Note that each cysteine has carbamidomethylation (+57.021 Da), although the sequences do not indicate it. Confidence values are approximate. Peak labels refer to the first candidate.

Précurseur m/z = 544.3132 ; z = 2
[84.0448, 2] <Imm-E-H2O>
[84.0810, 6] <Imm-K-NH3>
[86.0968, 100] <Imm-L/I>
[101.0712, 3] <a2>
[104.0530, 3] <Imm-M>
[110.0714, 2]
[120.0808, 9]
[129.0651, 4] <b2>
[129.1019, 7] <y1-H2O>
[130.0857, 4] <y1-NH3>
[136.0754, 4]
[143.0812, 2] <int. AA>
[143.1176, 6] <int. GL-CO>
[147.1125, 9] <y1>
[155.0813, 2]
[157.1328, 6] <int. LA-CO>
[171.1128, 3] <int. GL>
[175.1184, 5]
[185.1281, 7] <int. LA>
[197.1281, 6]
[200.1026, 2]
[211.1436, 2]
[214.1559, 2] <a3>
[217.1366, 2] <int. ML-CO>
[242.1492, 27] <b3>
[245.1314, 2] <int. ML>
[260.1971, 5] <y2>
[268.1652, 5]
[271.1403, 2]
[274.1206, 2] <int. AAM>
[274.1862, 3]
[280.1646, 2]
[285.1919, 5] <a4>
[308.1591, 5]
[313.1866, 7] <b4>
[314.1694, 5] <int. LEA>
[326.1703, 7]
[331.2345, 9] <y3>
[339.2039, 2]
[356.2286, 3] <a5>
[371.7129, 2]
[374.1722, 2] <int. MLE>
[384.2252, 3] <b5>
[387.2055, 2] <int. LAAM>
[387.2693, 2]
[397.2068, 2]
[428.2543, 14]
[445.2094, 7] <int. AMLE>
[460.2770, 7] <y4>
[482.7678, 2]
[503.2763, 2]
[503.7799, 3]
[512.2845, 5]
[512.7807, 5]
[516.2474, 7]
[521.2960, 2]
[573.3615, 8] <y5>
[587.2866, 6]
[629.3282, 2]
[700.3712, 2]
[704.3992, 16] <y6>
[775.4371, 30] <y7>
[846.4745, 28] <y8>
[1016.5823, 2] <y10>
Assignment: AGLAAMLEAIK [almost certain, 99%]
PTMs: none
Elemental formula: C48H86N12O14S
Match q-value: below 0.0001
Protein match: Deacylase (BATR1942_10265, A0ABM5LYL4)
Position in protein: 109-119
Species: Bacillus atrophaeus
Neutral mass: 1086.612 Da
Residues whose order the peaks leave open: none

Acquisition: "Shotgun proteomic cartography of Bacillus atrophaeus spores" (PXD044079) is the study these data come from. Organism: Bacillus atrophaeus ATCC 9372. Recorded for this sample: strain: ATCC 9372; material: spores; extract: SDS-PAGE single band, trypsin digest. Proteolytic enzyme: trypsin. The spectra were recorded on Q Exactive HF.